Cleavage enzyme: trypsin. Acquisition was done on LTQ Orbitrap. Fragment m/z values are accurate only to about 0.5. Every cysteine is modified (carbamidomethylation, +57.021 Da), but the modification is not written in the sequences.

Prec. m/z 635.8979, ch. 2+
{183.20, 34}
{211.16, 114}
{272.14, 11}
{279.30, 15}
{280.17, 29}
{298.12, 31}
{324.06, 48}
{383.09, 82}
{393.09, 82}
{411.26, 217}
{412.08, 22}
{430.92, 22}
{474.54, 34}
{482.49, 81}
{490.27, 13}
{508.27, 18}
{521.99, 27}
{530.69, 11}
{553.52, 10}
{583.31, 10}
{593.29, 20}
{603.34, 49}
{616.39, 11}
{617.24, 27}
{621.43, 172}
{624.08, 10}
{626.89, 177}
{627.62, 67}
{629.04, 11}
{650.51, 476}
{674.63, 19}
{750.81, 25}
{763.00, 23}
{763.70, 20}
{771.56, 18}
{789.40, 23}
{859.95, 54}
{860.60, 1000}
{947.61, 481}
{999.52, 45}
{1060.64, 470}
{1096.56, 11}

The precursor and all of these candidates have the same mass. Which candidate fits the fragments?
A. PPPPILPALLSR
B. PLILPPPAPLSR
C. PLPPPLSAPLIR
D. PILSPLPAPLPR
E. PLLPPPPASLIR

The answer is D.

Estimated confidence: 99%
Explained peaks: a2 = 183.20, b2 = 211.16, y2 = 272.14, b3 = 324.06, a4 = 383.09, b4-H2O = 393.09, b4 = 411.26, b4 iso1 = 412.08, y8++ = 430.92, y9++ = 474.54, y4 = 482.49, y10-H2O++ = 521.99, b6-H2O = 603.34, b6 = 621.43, precursor-H2O++ = 626.89, y6 = 650.51, b8 = 789.40, y8 = 860.60, y9 = 947.61, b10 = 999.52, y10 = 1060.64